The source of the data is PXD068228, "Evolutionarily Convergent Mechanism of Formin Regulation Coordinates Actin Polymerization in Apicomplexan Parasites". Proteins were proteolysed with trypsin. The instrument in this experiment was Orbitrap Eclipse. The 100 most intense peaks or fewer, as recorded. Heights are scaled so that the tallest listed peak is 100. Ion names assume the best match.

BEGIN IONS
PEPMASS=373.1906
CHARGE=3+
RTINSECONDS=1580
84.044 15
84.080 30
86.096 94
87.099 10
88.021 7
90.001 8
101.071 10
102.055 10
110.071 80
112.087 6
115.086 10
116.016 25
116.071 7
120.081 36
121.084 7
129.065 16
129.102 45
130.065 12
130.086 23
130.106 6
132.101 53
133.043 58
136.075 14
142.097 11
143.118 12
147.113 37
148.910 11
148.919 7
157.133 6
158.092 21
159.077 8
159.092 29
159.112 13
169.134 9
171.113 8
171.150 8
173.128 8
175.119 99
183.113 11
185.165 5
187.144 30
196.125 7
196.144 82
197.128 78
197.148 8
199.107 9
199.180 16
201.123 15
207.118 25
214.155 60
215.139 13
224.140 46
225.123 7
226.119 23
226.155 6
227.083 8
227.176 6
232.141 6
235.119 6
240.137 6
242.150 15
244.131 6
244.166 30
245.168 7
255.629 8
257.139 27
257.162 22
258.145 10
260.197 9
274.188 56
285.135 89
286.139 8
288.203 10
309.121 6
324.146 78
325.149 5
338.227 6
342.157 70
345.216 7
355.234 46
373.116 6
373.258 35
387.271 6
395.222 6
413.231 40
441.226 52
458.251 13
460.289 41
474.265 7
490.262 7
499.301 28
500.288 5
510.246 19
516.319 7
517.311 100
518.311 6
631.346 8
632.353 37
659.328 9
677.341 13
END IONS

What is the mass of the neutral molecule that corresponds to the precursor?
The m/z less the proton mass (1.00728), all multiplied by 3, is 1116.550 Da.

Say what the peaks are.
y5 at 517.311, y1 at 175.119, b2 at 285.135, immonium H at 110.071, b3-H2O at 324.146, b3 at 342.157, immonium C(cam) at 133.043, y2 at 274.188, b4 at 441.226, y4 at 460.289, a4 at 413.231, immonium F at 120.081, y5-H2O at 499.301, a2 at 257.139, int. GSV-H2O at 226.119, y2-NH3 at 257.162, y1-NH3 at 158.092, y6 at 677.341, a2 iso1 at 258.145, y6-H2O at 659.328, b2 iso1 at 286.139, immonium F iso1 at 121.084, immonium R-NH3 at 112.087, int. GSV at 244.131, y5 iso1 at 518.311, y5-NH3 at 500.288, b3-H2O iso1 at 325.149

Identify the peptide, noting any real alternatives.
HFGVC[+57.0215]GSVVR (very high)